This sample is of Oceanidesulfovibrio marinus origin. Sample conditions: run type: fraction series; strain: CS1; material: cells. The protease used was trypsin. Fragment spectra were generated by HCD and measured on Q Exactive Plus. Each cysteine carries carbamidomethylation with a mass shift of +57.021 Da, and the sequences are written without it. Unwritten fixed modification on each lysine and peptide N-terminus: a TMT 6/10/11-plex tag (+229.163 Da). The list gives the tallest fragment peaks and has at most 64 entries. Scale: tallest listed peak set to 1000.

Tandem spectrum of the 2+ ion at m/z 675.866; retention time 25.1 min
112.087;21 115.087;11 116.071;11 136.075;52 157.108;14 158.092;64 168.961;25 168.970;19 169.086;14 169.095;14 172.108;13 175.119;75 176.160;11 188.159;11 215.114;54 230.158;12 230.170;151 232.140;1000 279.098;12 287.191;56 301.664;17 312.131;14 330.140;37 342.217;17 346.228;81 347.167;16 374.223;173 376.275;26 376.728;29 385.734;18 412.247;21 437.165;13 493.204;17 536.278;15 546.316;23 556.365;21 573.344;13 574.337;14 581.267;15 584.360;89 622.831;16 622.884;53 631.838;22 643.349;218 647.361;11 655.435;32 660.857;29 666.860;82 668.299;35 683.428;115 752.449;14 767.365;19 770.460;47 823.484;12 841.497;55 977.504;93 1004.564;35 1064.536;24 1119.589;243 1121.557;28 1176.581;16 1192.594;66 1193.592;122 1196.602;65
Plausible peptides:
* GSPLVSAYDGR [99%]
Formula: C56[13C]4H96N15[15N]O19
Calculated monoisotopic mass: 1349.7142 Da
Matched intensity: 74%
Bond coverage: 9 of 10
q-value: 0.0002
Taxon: Oceanidesulfovibrio marinus
Neutral mass: 1349.717 Da
Order taken from the database: P3-L4
Peak labels:
mz,ion
112.09,immonium R-NH3
136.08,immonium Y
157.11,y1-H2O
158.09,y1-NH3
175.12,y1
215.11,y2-NH3
230.17,whole tag
232.14,y2
279.10,internal YD
287.19,b1
330.14,y3-NH3
346.23,a2
347.17,y3
374.22,b2
437.17,internal SAYD
493.20,y4-NH3
556.37,a4
581.27,y5
584.36,b4
655.44,a5
666.86,prec-H2O(2+)
668.30,y6
683.43,b5
752.45,b6-H2O
767.37,y7
770.46,b6
823.48,b7-H2O
841.50,b7
977.50,y9
1004.56,b8
1064.54,y10
1119.59,b9